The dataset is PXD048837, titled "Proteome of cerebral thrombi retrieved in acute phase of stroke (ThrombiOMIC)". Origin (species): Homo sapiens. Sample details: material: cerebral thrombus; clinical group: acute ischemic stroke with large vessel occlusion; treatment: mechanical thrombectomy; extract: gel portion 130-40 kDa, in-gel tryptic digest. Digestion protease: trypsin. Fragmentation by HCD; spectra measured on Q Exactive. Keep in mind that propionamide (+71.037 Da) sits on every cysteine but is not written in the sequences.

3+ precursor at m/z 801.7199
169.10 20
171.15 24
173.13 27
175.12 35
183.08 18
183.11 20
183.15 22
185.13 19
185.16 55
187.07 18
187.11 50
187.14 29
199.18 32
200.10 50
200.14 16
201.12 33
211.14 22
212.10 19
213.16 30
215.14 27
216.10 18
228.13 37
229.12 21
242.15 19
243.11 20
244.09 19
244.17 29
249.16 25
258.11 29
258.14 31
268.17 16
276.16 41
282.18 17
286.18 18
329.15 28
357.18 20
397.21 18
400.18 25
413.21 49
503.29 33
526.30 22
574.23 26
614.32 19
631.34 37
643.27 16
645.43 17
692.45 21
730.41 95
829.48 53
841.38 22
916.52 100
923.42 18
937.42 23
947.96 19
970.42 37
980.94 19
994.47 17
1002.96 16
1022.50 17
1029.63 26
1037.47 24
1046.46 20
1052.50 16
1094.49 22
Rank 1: AQEACGPLEMDSALSVVQNLEK, confident
Modifications: only the fixed ones
Formula: C100H167N27O37S2
Theoretical neutral mass: 2402.1458 Da
Mass error: -3.3 ppm
Share of listed intensity explained: 39%
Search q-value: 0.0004
Protein match: Talin-1 (TLN1, Q9Y490)
Position in protein: 1041-1062
Taxon: Homo sapiens
Observed mass: 2402.138 Da
Stretches of unproven order: A1-Q2, G6-L8, M10-L14, N19-L20, E21-K22
Fragment matches:
- 183.08: b2-NH3
- 200.10: b2
- 258.14: y2-H2O
- 268.17: int(GPL)
- 276.16: y2
- 286.18: int(SVV)
- 329.15: b3
- 357.18: int(NLE)
- 397.21: int(GPLE)
- 400.18: b4
- 503.29: y4
- 574.23: b5
- 614.32: y5-NH3
- 631.34: y5
- 730.41: y6
- 829.48: y7
- 841.38: b8
- 916.52: y8
- 970.42: b9